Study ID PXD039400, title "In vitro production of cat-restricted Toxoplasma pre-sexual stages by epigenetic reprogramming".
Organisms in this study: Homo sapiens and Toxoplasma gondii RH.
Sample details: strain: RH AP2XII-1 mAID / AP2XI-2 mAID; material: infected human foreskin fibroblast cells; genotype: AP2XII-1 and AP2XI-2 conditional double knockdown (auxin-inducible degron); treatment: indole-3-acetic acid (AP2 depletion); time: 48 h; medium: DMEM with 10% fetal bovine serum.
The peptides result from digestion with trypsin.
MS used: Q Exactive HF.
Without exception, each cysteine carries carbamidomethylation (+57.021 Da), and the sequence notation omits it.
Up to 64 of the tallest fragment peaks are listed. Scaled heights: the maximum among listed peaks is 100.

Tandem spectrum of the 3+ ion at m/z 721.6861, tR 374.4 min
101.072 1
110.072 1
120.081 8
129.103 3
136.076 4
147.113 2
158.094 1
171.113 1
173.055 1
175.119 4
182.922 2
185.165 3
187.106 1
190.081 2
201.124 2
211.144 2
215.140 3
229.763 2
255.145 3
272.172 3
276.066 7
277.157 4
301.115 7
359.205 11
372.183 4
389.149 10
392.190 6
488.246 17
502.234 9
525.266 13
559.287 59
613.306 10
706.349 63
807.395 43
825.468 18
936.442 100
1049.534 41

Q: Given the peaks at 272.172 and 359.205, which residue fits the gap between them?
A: The residue mass of serine (S) is 87.032, which matches the gap of 87.033.

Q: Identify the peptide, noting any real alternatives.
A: GDQVNVICDILETFAESPR
Chance of being right: 0.99

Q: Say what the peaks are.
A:
y1 175.119
y2 272.172
y3 359.205
y4 488.246
y5 559.287
y6 706.349
y7 807.395
y8 936.442
y9 1049.534
y9++ 525.266
b2 173.055
b3 301.115
y1-NH3 158.094
y2-NH3 255.145
internal-CD 276.066
internal-ICD 389.149
internal-ICDI 502.234
imm Q 101.072
imm F 120.081

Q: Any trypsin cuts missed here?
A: It has none.

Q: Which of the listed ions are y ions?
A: y1, y2, y3, y4, y5, y6, y7, y8 and y9.